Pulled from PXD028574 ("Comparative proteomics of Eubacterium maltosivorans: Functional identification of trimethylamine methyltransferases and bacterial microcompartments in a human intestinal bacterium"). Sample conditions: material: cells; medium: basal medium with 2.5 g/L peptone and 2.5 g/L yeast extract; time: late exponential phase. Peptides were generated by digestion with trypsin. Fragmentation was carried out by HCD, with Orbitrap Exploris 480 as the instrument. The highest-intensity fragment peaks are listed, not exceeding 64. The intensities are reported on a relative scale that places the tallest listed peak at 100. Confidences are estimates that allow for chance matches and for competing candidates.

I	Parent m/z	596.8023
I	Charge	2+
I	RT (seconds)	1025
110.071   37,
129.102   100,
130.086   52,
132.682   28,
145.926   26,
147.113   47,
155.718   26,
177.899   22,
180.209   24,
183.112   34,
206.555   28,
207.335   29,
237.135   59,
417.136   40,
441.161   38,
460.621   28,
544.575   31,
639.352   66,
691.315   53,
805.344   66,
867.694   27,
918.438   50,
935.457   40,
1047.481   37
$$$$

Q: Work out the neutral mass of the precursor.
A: M = (m/z − 1.00728) × 2 = 1191.590 Da.

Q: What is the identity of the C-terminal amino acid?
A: K = lysine.

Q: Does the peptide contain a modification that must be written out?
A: The answer is yes: cyclisation to pyroglutamate on the N-terminus.

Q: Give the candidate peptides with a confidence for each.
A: (-17.03)-QVDDLHNLQK
How sure: confident
Competing matches: -

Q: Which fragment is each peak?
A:
147.113,y1
639.352,y5
441.161,b4
691.315,b6
805.344,b7
918.438,b8
129.102,y1-H2O
130.086,y1-NH3
183.112,a2
110.071,H immonium